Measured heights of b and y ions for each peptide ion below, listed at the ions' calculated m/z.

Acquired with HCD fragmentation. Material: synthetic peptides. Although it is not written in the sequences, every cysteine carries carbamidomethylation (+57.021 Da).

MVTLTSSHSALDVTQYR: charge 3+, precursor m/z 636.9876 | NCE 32
	175.119[8] (y(1))
	231.116[39] (b(2))
	332.164[13] (b(3))
	338.182[4] (y(2))
	466.241[6] (y(3))
	508.247[1] (b(10)(2+))
	567.289[19] (y(4))
	595.302[18] (y(10)(2+))
	638.818[8] (y(11)(2+))
	666.357[24] (y(5))
	682.334[16] (y(12)(2+))
	732.857[47] (y(13)(2+))
	781.384[25] (y(6))
	789.400[23] (y(14)(2+))
	839.923[100] (y(15)(2+))
	889.458[15] (y(16)(2+))
	894.468[18] (y(7))
	965.505[22] (y(8))
	1015.488[2] (b(10))
	1052.537[36] (y(9))
	1189.596[11] (y(10))
	1243.599[2] (b(12))
	1276.628[5] (y(11))
	1363.660[4] (y(12))
	1464.708[3] (y(13))

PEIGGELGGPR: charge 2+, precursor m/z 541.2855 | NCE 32
	175.119[5] (y(1))
	227.103[100] (b(2))
	272.172[1] (y(2))
	329.193[2] (y(3))
	340.187[11] (b(3))
	386.215[10] (y(4))
	397.208[2] (b(4))
	428.238[1] (y(9)(2+))
	499.299[12] (y(5))
	583.272[2] (b(6))
	628.341[3] (y(6))
	685.363[14] (y(7))
	742.384[80] (y(8))
	855.468[85] (y(9))
	984.511[27] (y(10))

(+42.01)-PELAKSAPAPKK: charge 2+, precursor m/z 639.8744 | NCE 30
	147.113[16] (y(1))
	269.113[100] (b(2))
	275.208[10] (y(2))
	372.261[63] (y(3))
	382.197[87] (b(3))
	413.761[4] (y(8)(2+))
	418.729[2] (b(8)(2+))
	443.298[5] (y(4))
	449.279[3] (y(9)(2+))
	453.234[33] (b(4))
	454.248[5] (b(9)(2+))
	505.821[16] (y(10)(2+))
	540.350[37] (y(5))
	581.329[2] (b(5))
	611.388[15] (y(6))
	668.361[10] (b(6))
	698.420[52] (y(7))
	739.398[15] (b(7))
	826.515[49] (y(8))
	836.451[3] (b(8))
	897.552[61] (y(9))
	907.488[21] (b(9))
	1010.636[15] (y(10))
	1132.636[4] (b(11))
	1139.678[11] (y(11))

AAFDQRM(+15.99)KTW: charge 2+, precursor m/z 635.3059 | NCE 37
	143.081[80] (b(2))
	205.097[100] (y(1))
	290.150[11] (b(3))
	306.145[98] (y(2))
	405.177[16] (b(4))
	433.221[16] (y(6)(2+))
	434.240[14] (y(3))
	533.261[27] (b(9)(2+))
	564.269[22] (y(8)(2+))
	599.787[14] (y(9)(2+))
	689.337[30] (b(6))
	737.376[5] (y(5))
	836.372[9] (b(7))
	865.435[34] (y(6))
	964.467[29] (b(8))
	980.462[33] (y(7))
	1127.530[14] (y(8))

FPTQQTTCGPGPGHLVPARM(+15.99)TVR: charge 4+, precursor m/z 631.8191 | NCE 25
	450.587[100] (y(12)(3+))
	501.945[100] (y(14)(3+))
	520.952[50] (y(15)(3+))
	675.377[100] (y(12)(2+))
	752.414[50] (y(14)(2+))
	780.925[50] (y(15)(2+))

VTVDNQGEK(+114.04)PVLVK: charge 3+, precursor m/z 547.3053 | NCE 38
	147.113[47] (y(1))
	201.123[48] (b(2))
	246.181[39] (y(2))
	278.197[1] (y(5)(2+))
	359.265[30] (y(3))
	399.266[3] (y(6)(2+))
	458.334[5] (y(4))
	492.298[2] (y(8)(2+))
	529.262[2] (b(5))
	555.386[100] (y(5))
	670.862[2] (y(11)(2+))
	720.396[4] (y(12)(2+))
	797.524[23] (y(6))
	926.567[12] (y(7))
	983.588[55] (y(8))
	1111.647[4] (y(9))
	1225.690[5] (y(10))
	1340.717[6] (y(11))

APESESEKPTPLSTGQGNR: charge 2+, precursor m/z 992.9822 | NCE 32
	169.097[5] (b(2))
	175.119[4] (y(1))
	289.162[1] (y(2))
	298.140[6] (b(3))
	346.183[4] (y(3))
	385.172[4] (b(4))
	474.242[2] (y(4))
	514.214[11] (b(5))
	531.263[7] (y(5))
	601.246[6] (b(6))
	628.341[5] (y(12)(2+))
	632.311[6] (y(6))
	719.343[10] (y(7))
	730.289[16] (b(7))
	736.379[5] (y(14)(2+))
	800.900[2] (y(15)(2+))
	844.416[13] (y(16)(2+))
	858.384[29] (b(8))
	908.937[5] (y(17)(2+))
	929.480[26] (y(9))
	957.464[9] (y(18)(2+))
	1030.528[5] (y(10))
	1056.484[9] (b(10))
	1127.580[100] (y(11))
	1255.675[13] (y(12))
	1471.750[6] (y(14))

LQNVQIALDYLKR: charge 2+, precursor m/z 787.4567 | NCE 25
	175.119[17] (y(1))
	242.150[53] (b(2))
	303.214[7] (y(2))
	356.193[43] (b(3))
	416.298[7] (y(3))
	455.261[46] (b(4))
	560.330[2] (y(9)(2+))
	579.361[28] (y(4))
	583.320[17] (b(5))
	609.864[3] (y(10)(2+))
	666.885[71] (y(11)(2+))
	694.388[22] (y(5))
	696.404[25] (b(6))
	730.915[27] (y(12)(2+))
	767.441[10] (b(7))
	807.472[26] (y(6))
	878.509[91] (y(7))
	880.525[6] (b(8))
	991.594[60] (y(8))
	995.552[8] (b(9))
	1119.652[100] (y(9))
	1158.615[2] (b(10))
	1218.720[25] (y(10))
	1271.699[3] (b(11))
	1332.763[48] (y(11))

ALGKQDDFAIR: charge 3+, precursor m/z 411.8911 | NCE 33
	175.119[78] (y(1))
	180.124[1] (y(3)(2+))
	185.128[33] (b(2))
	242.150[1] (b(3))
	253.658[3] (y(4)(2+))
	288.203[43] (y(2))
	359.240[99] (y(3))
	370.245[1] (b(4))
	432.714[2] (y(7)(2+))
	473.735[2] (b(9)(2+))
	496.762[20] (y(8)(2+))
	498.303[3] (b(5))
	506.309[98] (y(4))
	525.272[47] (y(9)(2+))
	581.814[8] (y(10)(2+))
	613.330[2] (b(6))
	621.336[46] (y(5))
	728.357[11] (b(7))
	736.362[73] (y(6))
	864.421[100] (y(7))
	875.426[3] (b(8))
	992.516[1] (y(8))
	1049.537[2] (y(9))

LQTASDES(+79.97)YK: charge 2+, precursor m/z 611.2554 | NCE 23
	147.113[2] (y(1))
	242.150[69] (b(2))
	310.176[2] (y(2))
	343.198[11] (b(3))
	414.235[2] (b(4))
	477.174[2] (y(3))
	554.713[9] (y(9)(2+))
	606.217[3] (y(4))
	721.244[3] (y(5))
	808.276[15] (y(6))
	879.313[18] (y(7))
	980.361[100] (y(8))

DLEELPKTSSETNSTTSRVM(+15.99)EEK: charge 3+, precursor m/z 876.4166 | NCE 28
	147.113[4] (y(1))
	229.118[19] (b(2))
	276.155[8] (y(2))
	358.161[19] (b(3))
	487.203[42] (b(4))
	600.288[12] (b(5))
	699.830[4] (y(12)(2+))
	851.383[8] (y(15)(2+))
	901.907[12] (y(16)(2+))
	965.955[4] (y(17)(2+))
	1014.481[100] (y(18)(2+))
	1071.023[12] (y(19)(2+))
	1135.544[8] (y(20)(2+))
	1176.547[4] (b(21)(2+))
	1200.066[4] (y(21)(2+))

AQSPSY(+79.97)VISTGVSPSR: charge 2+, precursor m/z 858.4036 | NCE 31
	175.119[4] (y(1))
	200.103[24] (b(2))
	262.151[2] (y(2))
	287.135[11] (b(3))
	359.204[21] (y(3))
	446.236[32] (y(4))
	545.304[5] (y(5))
	602.326[28] (y(6))
	666.813[2] (y(12)(2+))
	703.373[29] (y(7))
	714.249[2] (b(6))
	715.340[100] (y(13)(2+))
	758.856[23] (y(14)(2+))
	790.405[77] (y(8))
	903.489[47] (y(9))
	926.402[2] (b(8))
	1002.558[27] (y(10))
	1245.588[11] (y(11))
	1332.620[14] (y(12))
	1429.672[22] (y(13))
	1516.704[15] (y(14))

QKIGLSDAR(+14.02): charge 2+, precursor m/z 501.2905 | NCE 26
	189.135[8] (y(1))
	257.161[6] (b(2))
	260.172[62] (y(2))
	370.245[23] (b(3))
	375.199[3] (y(3))
	437.261[13] (y(8)(2+))
	462.231[33] (y(4))
	575.315[12] (y(5))
	632.336[85] (y(6))
	742.409[7] (b(7))
	745.420[100] (y(7))

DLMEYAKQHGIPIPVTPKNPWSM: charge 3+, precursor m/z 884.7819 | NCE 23
	150.058[2] (y(1))
	229.118[8] (b(2))
	237.090[8] (y(2))
	360.159[7] (b(3))
	489.201[8] (b(4))
	520.222[9] (y(4))
	530.268[1] (y(9)(2+))
	558.761[3] (b(9)(2+))
	578.795[58] (y(10)(2+))
	587.271[12] (b(10)(2+))
	634.265[2] (y(5))
	643.814[62] (b(11)(2+))
	652.265[4] (b(5))
	683.863[41] (y(12)(2+))
	692.340[13] (b(12)(2+))
	723.302[4] (b(6))
	748.882[100] (b(13)(2+))
	762.360[1] (y(6))
	768.916[1] (y(14)(2+))
	797.408[5] (b(14)(2+))
	837.445[2] (y(15)(2+))
	846.943[10] (b(15)(2+))
	859.413[14] (y(7))
	897.466[13] (b(16)(2+))
	960.461[9] (y(8))
	965.522[2] (y(17)(2+))
	1001.041[2] (y(18)(2+))
	1010.040[1] (b(18)(2+))
	1059.529[3] (y(9))
	1067.062[7] (b(19)(2+))
	1082.572[4] (y(19)(2+))
	1156.582[48] (y(10))
	1208.628[5] (b(21)(2+))
	1212.614[1] (y(21)(2+))
	1269.666[1] (y(11))
	1286.620[21] (b(11))
	1366.719[11] (y(12))